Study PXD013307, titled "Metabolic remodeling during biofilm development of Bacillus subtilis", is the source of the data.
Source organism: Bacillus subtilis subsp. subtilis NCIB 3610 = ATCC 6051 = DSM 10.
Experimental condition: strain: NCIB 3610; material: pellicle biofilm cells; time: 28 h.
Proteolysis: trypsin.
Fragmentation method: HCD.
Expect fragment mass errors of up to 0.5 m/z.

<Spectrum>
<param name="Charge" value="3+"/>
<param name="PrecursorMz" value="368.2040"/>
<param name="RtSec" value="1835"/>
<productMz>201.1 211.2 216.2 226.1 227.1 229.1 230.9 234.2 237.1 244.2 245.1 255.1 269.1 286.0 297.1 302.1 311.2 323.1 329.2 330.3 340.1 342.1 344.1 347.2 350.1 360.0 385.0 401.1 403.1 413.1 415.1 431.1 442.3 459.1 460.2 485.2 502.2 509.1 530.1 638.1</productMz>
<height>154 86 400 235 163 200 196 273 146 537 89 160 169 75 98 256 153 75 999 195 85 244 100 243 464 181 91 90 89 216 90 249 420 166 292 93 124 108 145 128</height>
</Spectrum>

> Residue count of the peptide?
10 residues.

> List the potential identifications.
VEDDALILSK
Confidence: 99%

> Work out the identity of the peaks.
234.2 -> y2, 347.2 -> y3, 460.2 -> y4, 323.1 -> y6 2+, 502.2 -> y9 2+, 229.1 -> b2, 344.1 -> b3, 459.1 -> b4, 530.1 -> b5, 442.3 -> y4-H2O, 201.1 -> a2, 431.1 -> a4

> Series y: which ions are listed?
y2, y3, y4, y6 and y9.

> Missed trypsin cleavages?
Count: 0.

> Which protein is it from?
Small ribosomal subunit protein bS1 homolog (ypfD, P38494), residues 74 to 83.

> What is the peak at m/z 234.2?
The ion at m/z 234.2 is y2, corresponding to the last 2 residues (SK), charge 1+.